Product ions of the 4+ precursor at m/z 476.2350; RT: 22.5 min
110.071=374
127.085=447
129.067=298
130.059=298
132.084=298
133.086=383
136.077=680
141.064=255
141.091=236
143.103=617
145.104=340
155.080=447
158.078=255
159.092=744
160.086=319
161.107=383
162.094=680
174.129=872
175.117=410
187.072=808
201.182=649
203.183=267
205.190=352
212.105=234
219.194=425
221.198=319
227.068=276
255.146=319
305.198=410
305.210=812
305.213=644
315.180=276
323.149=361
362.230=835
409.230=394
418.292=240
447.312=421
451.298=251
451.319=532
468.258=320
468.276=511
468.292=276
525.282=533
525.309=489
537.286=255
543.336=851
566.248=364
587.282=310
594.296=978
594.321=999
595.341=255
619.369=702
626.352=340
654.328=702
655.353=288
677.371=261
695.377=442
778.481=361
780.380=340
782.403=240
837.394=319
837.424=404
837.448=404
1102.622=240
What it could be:
1. [iTRAQ8plex]-YGEAGEGPGWGGAHPR (confidence 99%)
Modified residues: an iTRAQ 8-plex tag on the N-terminus | Theoretical neutral mass: 1900.9123 Da | Intensity explained: 27% | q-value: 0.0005 | Protein match: Valine--tRNA ligase (VARS1, A0ABI7Y7N7) | Protein positions: 24-39 | Protein's organism: Felis catus | Neutral mass: 1900.911 Da | Order not fixed by the main ion series: G2-E3, A4-G5, E6-P8, G12-A13, H14-P15
What each peak is: 594.321 is y6, 159.092 is immonium W, 654.328 is b3, 136.077 is immonium Y, 305.213 is tag ion, 468.276 is b1, 175.117 is y1, 837.424 is y8, 409.230 is y3, 110.071 is immonium H, 323.149 is GGAH internal, 626.352 is a3, 780.380 is y7, 255.146 is y2-NH3, 537.286 is y5, 782.403 is b5

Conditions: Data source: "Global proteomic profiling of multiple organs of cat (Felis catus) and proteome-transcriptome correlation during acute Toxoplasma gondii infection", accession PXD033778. Species of origin: Felis catus. Sample details: time: 7 days post-infection. The protease here was trypsin. Measured on TripleTOF 5600.